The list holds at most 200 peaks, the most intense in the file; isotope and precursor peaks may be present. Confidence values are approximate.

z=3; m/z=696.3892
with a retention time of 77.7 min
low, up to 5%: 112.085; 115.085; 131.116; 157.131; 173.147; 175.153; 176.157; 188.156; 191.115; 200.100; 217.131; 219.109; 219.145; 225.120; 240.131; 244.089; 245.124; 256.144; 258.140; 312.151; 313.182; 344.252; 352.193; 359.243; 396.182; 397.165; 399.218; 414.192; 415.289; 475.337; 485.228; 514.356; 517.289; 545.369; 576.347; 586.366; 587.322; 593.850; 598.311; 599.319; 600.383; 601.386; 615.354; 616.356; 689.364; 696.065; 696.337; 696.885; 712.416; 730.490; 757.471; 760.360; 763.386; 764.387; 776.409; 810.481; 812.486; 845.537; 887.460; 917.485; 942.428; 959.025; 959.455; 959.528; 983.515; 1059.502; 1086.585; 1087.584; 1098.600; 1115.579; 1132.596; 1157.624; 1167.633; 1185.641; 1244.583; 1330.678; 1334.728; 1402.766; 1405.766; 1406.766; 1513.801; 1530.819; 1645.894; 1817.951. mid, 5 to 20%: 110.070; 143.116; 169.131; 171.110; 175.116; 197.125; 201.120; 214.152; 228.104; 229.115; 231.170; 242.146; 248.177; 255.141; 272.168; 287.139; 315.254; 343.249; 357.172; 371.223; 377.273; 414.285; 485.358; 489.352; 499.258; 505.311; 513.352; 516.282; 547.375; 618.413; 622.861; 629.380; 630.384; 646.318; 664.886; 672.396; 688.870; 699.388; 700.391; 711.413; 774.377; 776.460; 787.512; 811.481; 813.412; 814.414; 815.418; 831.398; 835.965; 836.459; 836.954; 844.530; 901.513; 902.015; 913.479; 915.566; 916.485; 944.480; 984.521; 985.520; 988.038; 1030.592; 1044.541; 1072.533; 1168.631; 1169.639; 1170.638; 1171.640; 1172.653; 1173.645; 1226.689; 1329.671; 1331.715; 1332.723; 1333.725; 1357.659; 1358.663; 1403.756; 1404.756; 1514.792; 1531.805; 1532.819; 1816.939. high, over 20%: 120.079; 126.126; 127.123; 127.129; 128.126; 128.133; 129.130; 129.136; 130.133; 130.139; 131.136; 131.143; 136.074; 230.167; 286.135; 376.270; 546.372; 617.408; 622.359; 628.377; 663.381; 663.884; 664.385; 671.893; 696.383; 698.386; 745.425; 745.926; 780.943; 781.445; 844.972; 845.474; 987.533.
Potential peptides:
1. IGDLQAFVGRDAGGIAGLK(tmt), near certain
Mods: a TMT 6/10/11-plex tag on K19
Elemental formula: C90[13C]4H156N25[15N]O27
Precursor error: -13.4 ppm
Bond coverage: 18 of 18
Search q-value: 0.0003
Species: Mus musculus
Neutral mass: 2086.146 Da
Order not fixed by the main ion series: none
Explained peaks:
- 129.130: reporter
- 130.139: reporter
- 286.135: b3
- 617.408: y4
- 230.167: intact tag
- 128.133: reporter
- 376.270: y1
- 546.372: y3
- 780.943: y14^2
- 130.133: reporter
- 131.136: reporter
- 129.136: reporter
- 128.126: reporter
- 127.129: reporter
- 745.425: y13^2
- 126.126: reporter
- 663.381: y12-NH3^2
- 127.123: reporter
- 781.445: y14^2 13C
- 131.143: reporter
- 844.972: y15^2
- 696.383: parent^3
- 663.884: y12-NH3^2 13C
- 120.079: immonium F
- 622.359: y11^2
- 745.926: y13^2 13C
- 671.893: y12^2
- 845.474: y15^2 13C
- 987.533: y18^2
- 489.352: y2
- 371.223: a4
- 171.110: b2
- 836.459: y15-NH3^2
- 201.120: internal DL-CO
- 1357.659: b14
- 242.146: internal LQ
- 915.566: y8
- 901.513: y16^2
- 844.530: y7
- 622.861: y11^2 13C
- 618.413: y4 13C
- 988.038: y18^2 13C
- 143.116: a2
- 1329.671: a14
- 1030.592: y9
- 672.396: y12^2 13C
- 547.375: y3 13C
- 214.152: internal LQ-CO
- 231.170: intact tag 13C
- 357.172: internal DLQ
- 902.015: y16^2 13C
- 787.512: y6
- 1358.663: b14 13C
- 287.139: b3 13C
- 229.115: internal DL
- 377.273: y1 13C
- 836.954: y15-NH3^2 13C
- 1226.689: y11-NH3
- 835.965: y15-H2O^2
- 200.100: internal QA
- 219.109: internal AF
- 414.192: internal GDLQ
- 399.218: b4
- 600.383: y4-NH3
- 730.490: y5
- 959.025: y17^2
- 191.115: internal AF-CO
- 258.140: a3
- 1330.678: a14 13C
- 593.850: y10^2
- 244.089: internal DAG
- 598.311: b6
- 313.182: internal LQA
- 959.528: y17^2 13C
- 359.243: y1-NH3
- 845.537: y7 13C
- 112.085: immonium R-NH3

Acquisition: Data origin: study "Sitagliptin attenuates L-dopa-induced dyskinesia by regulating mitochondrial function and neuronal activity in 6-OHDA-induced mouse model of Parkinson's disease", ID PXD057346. The sample was prepared from Mus musculus. Experimental condition: run type: fraction series; material: striatum; mixed conditions: vehicle + L-dopa and sitagliptin + L-dopa; fraction: fraction 07. The protein sample was treated with trypsin for digestion. The mass spectrometer used was Orbitrap Exploris 240, with HCD as the fragmentation method.